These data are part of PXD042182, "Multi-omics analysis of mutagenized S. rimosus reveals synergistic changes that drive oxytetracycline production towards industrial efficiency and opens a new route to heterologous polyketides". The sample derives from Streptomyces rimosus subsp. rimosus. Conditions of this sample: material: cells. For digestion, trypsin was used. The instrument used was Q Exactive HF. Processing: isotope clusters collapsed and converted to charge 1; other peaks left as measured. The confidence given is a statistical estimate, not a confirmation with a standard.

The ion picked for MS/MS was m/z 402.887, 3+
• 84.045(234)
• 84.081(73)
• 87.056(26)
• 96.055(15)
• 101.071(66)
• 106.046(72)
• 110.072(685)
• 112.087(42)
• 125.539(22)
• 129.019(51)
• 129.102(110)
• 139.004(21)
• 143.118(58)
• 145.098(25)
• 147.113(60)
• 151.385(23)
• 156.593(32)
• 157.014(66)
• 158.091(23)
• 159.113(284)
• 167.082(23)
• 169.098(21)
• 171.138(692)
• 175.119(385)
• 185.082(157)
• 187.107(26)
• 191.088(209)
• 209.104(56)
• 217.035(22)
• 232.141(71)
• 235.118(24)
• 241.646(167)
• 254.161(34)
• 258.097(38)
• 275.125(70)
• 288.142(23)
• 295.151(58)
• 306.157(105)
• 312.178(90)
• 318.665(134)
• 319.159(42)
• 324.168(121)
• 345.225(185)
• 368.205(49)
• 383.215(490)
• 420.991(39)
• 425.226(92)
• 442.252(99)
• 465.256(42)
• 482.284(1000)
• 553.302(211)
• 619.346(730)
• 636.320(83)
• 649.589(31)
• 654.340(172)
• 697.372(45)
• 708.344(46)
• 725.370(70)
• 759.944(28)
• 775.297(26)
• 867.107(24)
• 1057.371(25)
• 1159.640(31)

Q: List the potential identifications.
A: RPNGQTAVAHR
Confidence: 99%

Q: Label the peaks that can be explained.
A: imm(Q-17) at 84.045; imm(N) at 87.056; imm(Q) at 101.071; imm(H) at 110.072; imm(R-17) at 112.087; y2^2 at 156.593; y1-17 at 158.091; y1 at 175.119; internal AH at 209.104; y4^2 at 241.646; b2 at 254.161; y2-17 at 295.151; y2 at 312.178; b6-18^2 at 318.665; b6-17^2 at 319.159; b3 at 368.205; y3 at 383.215; b4 at 425.226; y4-17 at 465.256; y4 at 482.284; b6-18 at 636.320; b6 at 654.340; a7 at 697.372; b7-17 at 708.344; b7 at 725.370

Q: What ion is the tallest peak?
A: At m/z 482.284 the ion is y4, which denotes the last 4 residues (VAHR), charge 1+.

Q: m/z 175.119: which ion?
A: Peak m/z 175.119 -> y1: the last residue (R), charge 1+.